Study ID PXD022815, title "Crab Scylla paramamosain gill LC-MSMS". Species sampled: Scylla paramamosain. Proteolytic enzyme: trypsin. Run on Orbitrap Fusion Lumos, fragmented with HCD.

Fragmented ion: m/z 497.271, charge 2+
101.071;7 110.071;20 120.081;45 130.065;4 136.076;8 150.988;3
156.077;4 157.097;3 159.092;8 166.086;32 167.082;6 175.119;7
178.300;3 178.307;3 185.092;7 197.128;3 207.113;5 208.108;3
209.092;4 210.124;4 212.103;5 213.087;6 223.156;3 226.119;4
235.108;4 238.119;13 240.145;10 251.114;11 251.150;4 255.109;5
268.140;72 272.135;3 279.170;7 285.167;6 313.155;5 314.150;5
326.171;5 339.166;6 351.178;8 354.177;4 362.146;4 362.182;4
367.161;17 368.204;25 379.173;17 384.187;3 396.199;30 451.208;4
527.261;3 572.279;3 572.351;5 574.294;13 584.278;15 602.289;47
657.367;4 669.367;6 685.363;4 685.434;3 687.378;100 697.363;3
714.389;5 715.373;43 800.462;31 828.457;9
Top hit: DRVSGSILF
Match confidence: highly likely
Other candidates: n/a
Theoretical neutral mass: 992.5291 Da; Intensity explained: 47%; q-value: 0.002; Protein: Basement membrane-specific heparan sulfate proteoglycan core protein (O3P69_003490, A0AAW0UMJ9); Measured neutral mass: 992.527 Da; Cleavage: one end was not made by the enzyme
Peak assignments: 166.086 is y1+, 279.170 is y2+, 272.135 is b2+, 602.289 is b6+, 715.373 is b7+, 828.457 is b8+, 255.109 is b2-NH3+, 354.177 is b3-NH3+, 584.278 is b6-H2O+, 697.363 is b7-H2O+, 574.294 is a6+, 687.378 is a7+, 800.462 is a8+, 120.081 is immonium F